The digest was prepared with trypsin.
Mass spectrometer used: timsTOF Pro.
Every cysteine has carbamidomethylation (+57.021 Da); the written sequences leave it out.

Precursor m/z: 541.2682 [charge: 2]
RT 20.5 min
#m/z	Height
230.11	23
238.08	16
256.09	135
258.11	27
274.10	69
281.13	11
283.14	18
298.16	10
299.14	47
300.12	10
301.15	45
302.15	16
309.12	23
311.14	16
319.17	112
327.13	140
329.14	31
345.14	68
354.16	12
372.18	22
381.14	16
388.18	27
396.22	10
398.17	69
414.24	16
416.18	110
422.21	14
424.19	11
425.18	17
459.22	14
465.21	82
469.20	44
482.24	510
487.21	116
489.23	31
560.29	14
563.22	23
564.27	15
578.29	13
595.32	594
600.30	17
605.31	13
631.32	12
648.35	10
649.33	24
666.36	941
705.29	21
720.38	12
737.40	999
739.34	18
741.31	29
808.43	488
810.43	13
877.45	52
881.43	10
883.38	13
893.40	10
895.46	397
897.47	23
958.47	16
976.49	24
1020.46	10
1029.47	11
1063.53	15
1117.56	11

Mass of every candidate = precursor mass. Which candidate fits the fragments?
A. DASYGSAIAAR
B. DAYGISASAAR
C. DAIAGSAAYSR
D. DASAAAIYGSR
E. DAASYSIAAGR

Answer: D
Matched fragment ions of the b and y series: 3 for A, 1 for B, 1 for C, 13 for D and 4 for E.

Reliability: 0.99
Ions assigned:
int. ASA: 230.11
b_3-H2O: 256.09
b_3: 274.10
y_5++: 298.16
int. ASAA: 301.15
y_3-NH3: 302.15
y_3: 319.17
b_4-H2O: 327.13
b_4: 345.14
a_5: 388.18
b_5-H2O: 398.17
b_5: 416.18
a_6: 459.22
y_4-NH3: 465.21
b_6-H2O: 469.20
y_4: 482.24
b_6: 487.21
y_5-NH3: 578.29
y_5: 595.32
b_7: 600.30
y_6-H2O: 648.35
y_6-NH3: 649.33
y_6: 666.36
y_7: 737.40
y_8: 808.43
y_9-H2O: 877.45
y_9: 895.46